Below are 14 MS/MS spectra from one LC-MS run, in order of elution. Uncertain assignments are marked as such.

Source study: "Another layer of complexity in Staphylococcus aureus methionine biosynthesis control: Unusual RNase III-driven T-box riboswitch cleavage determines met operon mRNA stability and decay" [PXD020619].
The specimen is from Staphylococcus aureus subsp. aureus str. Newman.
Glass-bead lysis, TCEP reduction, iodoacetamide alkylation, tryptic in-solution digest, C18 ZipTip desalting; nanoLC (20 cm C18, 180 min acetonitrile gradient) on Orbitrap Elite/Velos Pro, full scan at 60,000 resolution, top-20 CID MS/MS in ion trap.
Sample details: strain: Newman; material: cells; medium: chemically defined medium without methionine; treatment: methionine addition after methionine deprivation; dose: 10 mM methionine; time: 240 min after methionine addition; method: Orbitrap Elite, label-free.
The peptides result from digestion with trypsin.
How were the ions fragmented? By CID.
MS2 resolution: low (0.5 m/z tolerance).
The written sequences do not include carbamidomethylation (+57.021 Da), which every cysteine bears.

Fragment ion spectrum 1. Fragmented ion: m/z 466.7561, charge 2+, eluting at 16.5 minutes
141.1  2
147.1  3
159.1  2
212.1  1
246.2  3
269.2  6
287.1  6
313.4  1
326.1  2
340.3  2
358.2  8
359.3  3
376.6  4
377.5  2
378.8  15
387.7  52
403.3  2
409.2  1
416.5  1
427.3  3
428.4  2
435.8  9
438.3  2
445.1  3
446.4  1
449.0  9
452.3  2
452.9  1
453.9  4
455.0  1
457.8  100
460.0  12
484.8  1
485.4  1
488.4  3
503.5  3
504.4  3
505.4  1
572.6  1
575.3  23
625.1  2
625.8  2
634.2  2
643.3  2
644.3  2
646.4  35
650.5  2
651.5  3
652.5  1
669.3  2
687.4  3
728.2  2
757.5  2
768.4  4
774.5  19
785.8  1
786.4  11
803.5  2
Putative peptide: GTQASEIVK (very strong)
Source protein: Adenylate kinase (adk, P65201)
Protein's organism: Staphylococcus aureus
Order not fixed by the main ion series: G1-T2
Peak identities: y1 at 147.1; b2 at 159.1; y2 at 246.2; b3-H2O at 269.2; b3 at 287.1; b4 at 358.2; y3 at 359.3; y7-H2O++ at 378.8; y7++ at 387.7; b5-H2O at 427.3; precursor-H2O++ at 457.8; y4 at 488.4; y5 at 575.3; y6 at 646.4; b7 at 687.4; b8-H2O at 768.4; y7 at 774.5; b8 at 786.4

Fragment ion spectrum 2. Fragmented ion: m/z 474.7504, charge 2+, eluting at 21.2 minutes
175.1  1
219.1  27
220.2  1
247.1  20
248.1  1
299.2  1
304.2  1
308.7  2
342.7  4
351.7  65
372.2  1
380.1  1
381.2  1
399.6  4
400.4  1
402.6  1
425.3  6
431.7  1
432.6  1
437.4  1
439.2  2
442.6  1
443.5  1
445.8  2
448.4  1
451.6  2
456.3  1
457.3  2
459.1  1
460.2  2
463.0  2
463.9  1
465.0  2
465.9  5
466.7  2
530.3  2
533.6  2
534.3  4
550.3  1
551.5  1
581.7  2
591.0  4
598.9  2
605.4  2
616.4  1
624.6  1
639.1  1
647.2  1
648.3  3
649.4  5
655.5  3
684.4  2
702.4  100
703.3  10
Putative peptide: VFPSHFSK (strong)
Source protein: Uncharacterized protein (NWMN_1728, A0A0H3KHA5)
Protein's organism: Staphylococcus aureus
Order not fixed by the main ion series: S4-K8
Peak identities: a2 at 219.1; b2 at 247.1; y6++ at 351.7; y7++ at 425.3; precursor-H2O++ at 465.9; y5 at 605.4; y6-H2O at 684.4; y6 at 702.4; y6 isotope at 703.3

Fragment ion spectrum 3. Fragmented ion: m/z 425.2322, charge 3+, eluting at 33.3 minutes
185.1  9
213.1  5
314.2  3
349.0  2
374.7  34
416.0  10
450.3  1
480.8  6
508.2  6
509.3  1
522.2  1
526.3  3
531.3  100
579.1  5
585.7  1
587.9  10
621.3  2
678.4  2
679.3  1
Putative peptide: VITPDVKENMK (strong)
Source protein: Ketol-acid reductoisomerase (NADP(+)) (ilvC, A6QIQ2)
Protein's organism: Staphylococcus aureus
Order not fixed by the main ion series: P4-D5, V6-K11
Peak identities: a2 at 185.1; b2 at 213.1; b3 at 314.2; y6++ at 374.7; y8++ at 480.8; b5-H2O at 508.2; b5-H2O isotope at 509.3; b5 at 526.3; y9++ at 531.3; y10++ at 587.9

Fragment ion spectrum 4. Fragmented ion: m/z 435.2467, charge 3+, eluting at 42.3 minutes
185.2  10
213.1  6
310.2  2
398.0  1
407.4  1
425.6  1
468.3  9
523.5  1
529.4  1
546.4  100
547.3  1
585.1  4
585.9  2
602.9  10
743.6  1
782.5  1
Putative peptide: VIGVPGDKVEYK (strong)
Order not fixed by the main ion series: G3-V4, P5-K12
Peak identities: a2 at 185.2; b2 at 213.1; y8++ at 468.3; y10++ at 546.4; y11++ at 602.9

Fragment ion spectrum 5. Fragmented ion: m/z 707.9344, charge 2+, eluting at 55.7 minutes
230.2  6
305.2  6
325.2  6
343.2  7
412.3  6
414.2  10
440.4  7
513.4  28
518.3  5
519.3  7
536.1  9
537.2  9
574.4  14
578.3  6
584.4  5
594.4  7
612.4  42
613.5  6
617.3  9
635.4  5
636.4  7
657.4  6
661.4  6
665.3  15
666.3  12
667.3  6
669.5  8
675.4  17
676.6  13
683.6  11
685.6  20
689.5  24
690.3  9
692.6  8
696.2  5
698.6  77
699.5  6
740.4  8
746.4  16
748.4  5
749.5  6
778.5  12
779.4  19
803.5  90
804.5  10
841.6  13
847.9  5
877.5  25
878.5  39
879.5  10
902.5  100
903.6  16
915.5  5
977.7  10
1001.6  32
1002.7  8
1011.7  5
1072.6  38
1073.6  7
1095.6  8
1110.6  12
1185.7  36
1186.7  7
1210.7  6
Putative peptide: TKLAVVGATGLVGTK (very strong)
Source protein: Aspartate-semialdehyde dehydrogenase (asd, A0A0H3KGC8)
Protein's organism: Staphylococcus aureus
Order not fixed by the main ion series: T1-K2, G10-L11, G13-K15
Peak identities: y3 at 305.2; b3-H2O at 325.2; b3 at 343.2; b4 at 414.2; b5 at 513.4; y6 at 574.4; b6-H2O at 594.4; b6 at 612.4; b6 isotope at 613.5; b7 at 669.5; y7 at 675.4; precursor-H2O++ at 698.6; b8 at 740.4; y8 at 746.4; y9 at 803.5; y9 isotope at 804.5; b9 at 841.6; y10 at 902.5; y10 isotope at 903.6; y11 at 1001.6; y11 isotope at 1002.7; b11 at 1011.7; y12 at 1072.6; y12 isotope at 1073.6; b12 at 1110.6; y13 at 1185.7; y13 isotope at 1186.7

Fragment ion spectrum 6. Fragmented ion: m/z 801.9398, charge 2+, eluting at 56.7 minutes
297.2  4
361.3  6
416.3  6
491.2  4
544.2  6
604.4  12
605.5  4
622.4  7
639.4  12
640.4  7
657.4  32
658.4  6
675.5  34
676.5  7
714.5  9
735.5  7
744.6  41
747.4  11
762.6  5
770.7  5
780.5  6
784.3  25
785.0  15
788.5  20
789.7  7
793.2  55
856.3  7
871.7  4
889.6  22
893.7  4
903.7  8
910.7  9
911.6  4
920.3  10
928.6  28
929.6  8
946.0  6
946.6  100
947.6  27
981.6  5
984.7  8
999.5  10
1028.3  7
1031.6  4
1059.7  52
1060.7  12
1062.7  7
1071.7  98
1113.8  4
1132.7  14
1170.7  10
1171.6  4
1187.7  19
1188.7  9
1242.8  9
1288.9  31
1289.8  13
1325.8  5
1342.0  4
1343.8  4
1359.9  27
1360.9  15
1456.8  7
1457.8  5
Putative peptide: DKATQLGTIANETIK (very strong)
Source protein: Uncharacterized protein (NWMN_1645, A0A0H3K8U0)
Protein's organism: Staphylococcus aureus
Order not fixed by the main ion series: N11-E12
Peak identities: b3-H2O at 297.2; y3 at 361.3; b4 at 416.3; b5 at 544.2; y5 at 604.4; y5 isotope at 605.5; b6-H2O at 639.4; b6 at 657.4; y6 at 675.5; y6 isotope at 676.5; b7 at 714.5; y14-H2O++ at 735.5; y14++ at 744.6; y7-H2O at 770.7; y7 at 788.5; y7 isotope at 789.7; precursor-H2O++ at 793.2; y8 at 889.6; b9-H2O at 910.7; b9 at 928.6; b9 isotope at 929.6; y9 at 946.6; y9 isotope at 947.6; b10-H2O at 981.6; b10 at 999.5; y10 at 1059.7; y10 isotope at 1060.7; y11-NH3 at 1170.7; y11-NH3 isotope at 1171.6; y11 at 1187.7; y11 isotope at 1188.7; b12 at 1242.8; y12 at 1288.9; y12 isotope at 1289.8; b13-H2O at 1325.8; b13 at 1343.8; y13 at 1359.9; y13 isotope at 1360.9; b14 at 1456.8; b14 isotope at 1457.8

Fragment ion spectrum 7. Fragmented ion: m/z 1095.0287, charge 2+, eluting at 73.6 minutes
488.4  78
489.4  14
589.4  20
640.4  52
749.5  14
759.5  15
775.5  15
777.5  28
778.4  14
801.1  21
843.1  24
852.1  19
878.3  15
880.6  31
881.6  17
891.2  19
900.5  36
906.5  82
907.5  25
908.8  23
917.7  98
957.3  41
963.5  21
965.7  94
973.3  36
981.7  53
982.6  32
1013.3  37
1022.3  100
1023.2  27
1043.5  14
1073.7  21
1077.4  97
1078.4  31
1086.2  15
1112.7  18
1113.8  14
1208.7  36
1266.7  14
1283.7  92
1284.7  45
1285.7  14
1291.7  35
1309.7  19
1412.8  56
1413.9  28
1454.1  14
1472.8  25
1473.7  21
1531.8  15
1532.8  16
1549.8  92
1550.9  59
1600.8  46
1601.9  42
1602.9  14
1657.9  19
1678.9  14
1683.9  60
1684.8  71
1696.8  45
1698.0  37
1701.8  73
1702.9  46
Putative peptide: LLEHFHEGNMTYQTPMIK (weak); alternatively LLEHFHEGNMTYQTPMLK (weak)
Peak identities (top candidate): y4 at 488.4; y4 isotope at 489.4; y5 at 589.4; b5 at 640.4; a6 at 749.5; b6-H2O at 759.5; y13++ at 775.5; b6 at 777.5; b6 isotope at 778.4; b13++ at 801.1; y7 at 880.6; y7 isotope at 881.6; b7 at 906.5; b7 isotope at 907.5; y15++ at 917.7; b8 at 963.5; b16++ at 965.7; y8 at 981.7; y8 isotope at 982.6; b17++ at 1022.3; b9 at 1077.4; b9 isotope at 1078.4; precursor-H2O++ at 1086.2; y9 at 1112.7; y9 isotope at 1113.8; b10 at 1208.7; y11-NH3 at 1266.7; y11 at 1283.7; y11 isotope at 1284.7; b11-H2O at 1291.7; b11 at 1309.7; y12 at 1412.8; y12 isotope at 1413.9; b12 at 1472.8; b12 isotope at 1473.7; y13-H2O at 1531.8; y13-NH3 at 1532.8; y13 at 1549.8; y13 isotope at 1550.9; b13 at 1600.8; b13 isotope at 1601.9; y14-H2O at 1678.9; b14-H2O at 1683.9; y14 at 1696.8; b14 at 1701.8; b14 isotope at 1702.9

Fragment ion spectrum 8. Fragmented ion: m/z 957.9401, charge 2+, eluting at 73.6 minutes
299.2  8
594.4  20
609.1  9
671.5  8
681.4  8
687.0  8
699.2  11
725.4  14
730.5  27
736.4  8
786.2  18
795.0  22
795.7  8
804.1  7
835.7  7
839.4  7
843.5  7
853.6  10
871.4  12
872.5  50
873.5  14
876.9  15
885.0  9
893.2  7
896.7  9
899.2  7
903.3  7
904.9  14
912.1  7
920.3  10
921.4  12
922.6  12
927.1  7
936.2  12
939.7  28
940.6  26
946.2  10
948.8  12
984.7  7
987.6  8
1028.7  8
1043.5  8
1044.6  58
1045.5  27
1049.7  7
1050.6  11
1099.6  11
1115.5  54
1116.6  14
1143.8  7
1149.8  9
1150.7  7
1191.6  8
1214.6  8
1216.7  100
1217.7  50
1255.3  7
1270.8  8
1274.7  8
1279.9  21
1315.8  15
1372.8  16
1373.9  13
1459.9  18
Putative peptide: YYESGVTAGDFMGAYKR (very strong)
Source protein: UPF0223 protein NWMN_0963 (NWMN_0963, A6QFV3)
Protein's organism: Staphylococcus aureus
Order not fixed by the main ion series: G13-R17
Peak identities: a2 at 299.2; y5 at 594.4; y11++ at 609.1; a6 at 671.5; b6-H2O at 681.4; y13++ at 687.0; b6 at 699.2; y6 at 725.4; y14++ at 730.5; y15++ at 795.0; a8 at 843.5; b8 at 871.4; y7 at 872.5; y7 isotope at 873.5; precursor-H2O++ at 948.8; y8 at 987.6; b10 at 1043.5; y9 at 1044.6; y9 isotope at 1045.5; y10 at 1115.5; y10 isotope at 1116.6; y11 at 1216.7; y11 isotope at 1217.7; y12 at 1315.8; y13 at 1372.8; y13 isotope at 1373.9; y14 at 1459.9

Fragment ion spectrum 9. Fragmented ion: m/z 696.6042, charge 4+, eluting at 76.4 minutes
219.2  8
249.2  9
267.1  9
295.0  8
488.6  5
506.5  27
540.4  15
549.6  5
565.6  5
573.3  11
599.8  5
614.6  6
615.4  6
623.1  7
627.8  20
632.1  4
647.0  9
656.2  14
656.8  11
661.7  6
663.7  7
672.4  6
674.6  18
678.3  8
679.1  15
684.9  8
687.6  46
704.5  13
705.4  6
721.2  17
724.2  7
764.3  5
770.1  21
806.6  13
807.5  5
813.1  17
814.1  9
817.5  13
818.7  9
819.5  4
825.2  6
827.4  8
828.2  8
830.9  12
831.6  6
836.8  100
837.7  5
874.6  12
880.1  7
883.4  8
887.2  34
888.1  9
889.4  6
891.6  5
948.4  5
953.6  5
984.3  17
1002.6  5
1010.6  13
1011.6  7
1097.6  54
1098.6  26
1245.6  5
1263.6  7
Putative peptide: YLAEHFQLQNVDKADGHLMINAQK (very strong)
Source protein: ABC transporter ATP-binding protein (NWMN_1867, A0A0H3K9G3)
Protein's organism: Staphylococcus aureus
Order not fixed by the main ion series: Y1-L2, E4-Q7, D12-D15, G16-H17, I20-K24
Peak identities: a2 at 249.2; y9++ at 506.5; y5 at 573.3; b10++ at 623.1; b11++ at 672.4; y6 at 704.5; y6 isotope at 705.4; y13++ or b12-H2O++ at 721.2; y21+++ at 813.1; y7 at 817.5; y7 isotope at 818.7; y15++ at 827.4; y22+++ at 836.8; b15++ at 887.2; b7 at 889.4; y16++ at 891.6; y17++ at 948.4; b17++ at 984.3; b8 at 1002.6

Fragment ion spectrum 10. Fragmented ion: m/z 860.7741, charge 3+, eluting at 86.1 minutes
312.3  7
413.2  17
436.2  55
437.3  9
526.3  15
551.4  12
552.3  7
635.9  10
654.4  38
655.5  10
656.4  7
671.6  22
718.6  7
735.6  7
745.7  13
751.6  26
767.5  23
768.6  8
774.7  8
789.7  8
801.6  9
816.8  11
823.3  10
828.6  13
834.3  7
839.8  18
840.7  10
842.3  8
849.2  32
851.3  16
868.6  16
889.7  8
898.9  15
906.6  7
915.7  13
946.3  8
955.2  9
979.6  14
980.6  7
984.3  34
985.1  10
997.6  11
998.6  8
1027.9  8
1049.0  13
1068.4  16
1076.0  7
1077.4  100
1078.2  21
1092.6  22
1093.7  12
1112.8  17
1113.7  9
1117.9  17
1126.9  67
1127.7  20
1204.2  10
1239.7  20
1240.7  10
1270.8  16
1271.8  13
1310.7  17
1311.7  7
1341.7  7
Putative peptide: GGTIVGEHEVLFAGTDETIQITHR (very strong)
Source protein: 4-hydroxy-tetrahydrodipicolinate reductase (dapB, A6QGU7)
Protein's organism: Staphylococcus aureus
Order not fixed by the main ion series: G1-I4, G14-T15, H23-R24
Peak identities: y2 at 312.3; y3 at 413.2; y4 at 526.3; y11++ at 635.9; y5 at 654.4; y5 isotope at 655.5; y12++ at 671.6; y19+++ at 718.6; b8 or y20+++ at 751.6; y6 at 767.5; y6 isotope at 768.6; y14++ at 801.6; y15++ at 851.3; y7 at 868.6; y16-H2O++ at 906.6; y16++ at 915.7; b19-H2O++ at 955.2; b10 at 979.6; y17++ at 984.3; y8 at 997.6; y8 isotope at 998.6; b20++ at 1027.9; y18++ at 1049.0; y19++ at 1077.4; b11 at 1092.6; b11 isotope at 1093.7; y9 at 1112.8; y9 isotope at 1113.7; y20++ at 1126.9; b12 at 1239.7; b12 isotope at 1240.7; y11 at 1270.8; y11 isotope at 1271.8; b13 at 1310.7; b13 isotope at 1311.7; y12 at 1341.7

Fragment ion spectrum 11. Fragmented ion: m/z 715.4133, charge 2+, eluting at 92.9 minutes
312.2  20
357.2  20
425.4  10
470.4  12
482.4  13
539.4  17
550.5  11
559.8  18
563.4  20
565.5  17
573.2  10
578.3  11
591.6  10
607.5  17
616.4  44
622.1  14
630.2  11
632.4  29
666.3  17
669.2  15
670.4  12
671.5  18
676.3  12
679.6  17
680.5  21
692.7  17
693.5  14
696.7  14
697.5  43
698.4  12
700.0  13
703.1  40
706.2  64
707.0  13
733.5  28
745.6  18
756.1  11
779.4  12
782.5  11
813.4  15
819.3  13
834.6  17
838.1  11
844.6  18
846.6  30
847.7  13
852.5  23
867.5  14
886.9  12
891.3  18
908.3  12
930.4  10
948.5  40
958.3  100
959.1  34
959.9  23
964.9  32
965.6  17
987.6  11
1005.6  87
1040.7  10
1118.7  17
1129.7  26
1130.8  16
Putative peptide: VVLIGGGTGLSVMAR (very strong)
Source protein: Gluconeogenesis factor (NWMN_0734, A0A0H3KBJ9)
Protein's organism: Staphylococcus aureus
Order not fixed by the main ion series: S11-R15
Peak identities: b3 at 312.2; b4 at 425.4; b5 at 482.4; b6 at 539.4; y12++ at 559.8; y5 at 563.4; b7-H2O at 578.3; y13++ at 616.4; y6 at 676.3; b8-H2O at 679.6; b8 at 697.5; b8 isotope at 698.4; precursor-H2O++ at 706.2; y7 at 733.5; y8 at 834.6; b10 at 867.5; y10 at 948.5; y11-H2O at 987.6; y11 at 1005.6; y12 at 1118.7

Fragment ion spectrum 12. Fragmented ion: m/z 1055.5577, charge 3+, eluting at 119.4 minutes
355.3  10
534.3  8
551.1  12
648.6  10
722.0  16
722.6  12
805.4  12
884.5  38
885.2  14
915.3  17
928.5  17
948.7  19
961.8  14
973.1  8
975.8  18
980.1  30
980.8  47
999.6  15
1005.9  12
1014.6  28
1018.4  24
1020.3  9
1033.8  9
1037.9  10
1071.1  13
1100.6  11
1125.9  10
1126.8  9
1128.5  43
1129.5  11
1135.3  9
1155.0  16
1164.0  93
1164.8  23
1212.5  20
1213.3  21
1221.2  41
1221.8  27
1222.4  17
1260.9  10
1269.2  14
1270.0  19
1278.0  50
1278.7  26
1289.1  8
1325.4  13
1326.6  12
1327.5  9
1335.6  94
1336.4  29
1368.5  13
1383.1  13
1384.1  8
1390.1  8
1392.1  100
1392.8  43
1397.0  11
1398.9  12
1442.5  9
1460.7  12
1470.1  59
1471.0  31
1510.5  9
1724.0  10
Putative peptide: IIGVLDIDAPITDRFDDNDKEHLEAIVK (strong)
Source protein: Uncharacterized protein (NWMN_1612, A0A0H3K914)
Protein's organism: Staphylococcus aureus
Order not fixed by the main ion series: G3-V4, P10-T12, R14-E24, A25-K28
Peak identities: a4 at 355.3; y15++ at 915.3; y24+++ at 928.5; y19++ at 1128.5; y20++ at 1164.0; y21++ at 1221.2; b12 at 1221.8; y22++ at 1278.0; y23++ at 1335.6; b24++ at 1368.5; y24++ at 1392.1; y12-H2O at 1392.8; b26++ or y26-H2O++ at 1460.7; y26++ at 1470.1

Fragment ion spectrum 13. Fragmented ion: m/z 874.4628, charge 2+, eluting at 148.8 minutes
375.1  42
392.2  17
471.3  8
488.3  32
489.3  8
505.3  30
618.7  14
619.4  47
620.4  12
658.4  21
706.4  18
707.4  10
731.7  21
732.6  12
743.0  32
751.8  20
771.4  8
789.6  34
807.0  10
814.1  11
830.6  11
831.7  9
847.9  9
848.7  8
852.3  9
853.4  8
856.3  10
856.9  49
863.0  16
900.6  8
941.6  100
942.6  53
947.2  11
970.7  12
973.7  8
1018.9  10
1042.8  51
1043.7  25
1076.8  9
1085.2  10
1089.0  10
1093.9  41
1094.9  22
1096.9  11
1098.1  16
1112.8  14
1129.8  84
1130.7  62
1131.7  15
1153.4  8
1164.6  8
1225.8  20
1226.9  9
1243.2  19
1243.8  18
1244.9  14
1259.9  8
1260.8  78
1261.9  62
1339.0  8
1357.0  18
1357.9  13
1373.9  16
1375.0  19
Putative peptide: DMQIMSTPILLLMNK (very strong)
Source protein: Uncharacterized protein (NWMN_0779, A0A0H3KBN3)
Protein's organism: Staphylococcus aureus
Order not fixed by the main ion series: D1-M2, P8-I9, M13-K15
Peak identities: b3 at 375.1; y3 at 392.2; b4-NH3 at 471.3; b4 at 488.3; b4 isotope at 489.3; y4 at 505.3; y5 at 618.7; b5 at 619.4; b5 isotope at 620.4; b6 at 706.4; b6 isotope at 707.4; y6 at 731.7; y6 isotope at 732.6; y13++ at 751.8; y8 at 941.6; y8 isotope at 942.6; y9 at 1042.8; y9 isotope at 1043.7; y10-NH3 or b10-H2O at 1112.8; y10 at 1129.8; b11-H2O at 1225.8; b11-H2O isotope at 1226.9; b11 or y11-NH3 at 1243.8; y11 at 1260.8; y11 isotope at 1261.9; b12-H2O at 1339.0; b12 at 1357.0; b12 isotope at 1357.9; y12 at 1373.9

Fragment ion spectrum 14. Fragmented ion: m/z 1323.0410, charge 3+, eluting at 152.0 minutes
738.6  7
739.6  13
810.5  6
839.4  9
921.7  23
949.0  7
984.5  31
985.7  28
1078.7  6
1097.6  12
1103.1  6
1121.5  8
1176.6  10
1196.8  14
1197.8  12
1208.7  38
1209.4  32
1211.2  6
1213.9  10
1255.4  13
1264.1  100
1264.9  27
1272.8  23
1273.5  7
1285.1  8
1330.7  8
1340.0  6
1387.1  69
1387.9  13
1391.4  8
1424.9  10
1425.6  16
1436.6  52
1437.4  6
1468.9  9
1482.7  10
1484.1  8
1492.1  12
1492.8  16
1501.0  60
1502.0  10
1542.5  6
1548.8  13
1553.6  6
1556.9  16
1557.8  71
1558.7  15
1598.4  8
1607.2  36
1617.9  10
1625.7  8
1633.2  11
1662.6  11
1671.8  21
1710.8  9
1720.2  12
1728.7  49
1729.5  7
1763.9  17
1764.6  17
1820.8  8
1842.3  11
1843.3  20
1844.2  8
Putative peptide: GGVDLANEVLEVIDQPNSFKPLYELELPLEQKIEK (strong)
Source protein: Formate--tetrahydrofolate ligase (fhs, A6QHR5)
Protein's organism: Staphylococcus aureus
Order not fixed by the main ion series: V3-D4, L5-V9, L10-V12, I13-D14, P16-N17, S18-K20, P21-Y23, L25-L27, P28-K35
Peak identities: y15++ at 921.7; y8 at 984.5; y9 or b11 at 1097.6; b12 at 1196.8; b12 isotope at 1197.8; y20++ at 1208.7; y31+++ at 1213.9; y33+++ at 1285.1; y11 at 1340.0; b14 at 1424.9; y12 at 1468.9; y26++ at 1556.9; b17 at 1763.9; y15 at 1842.3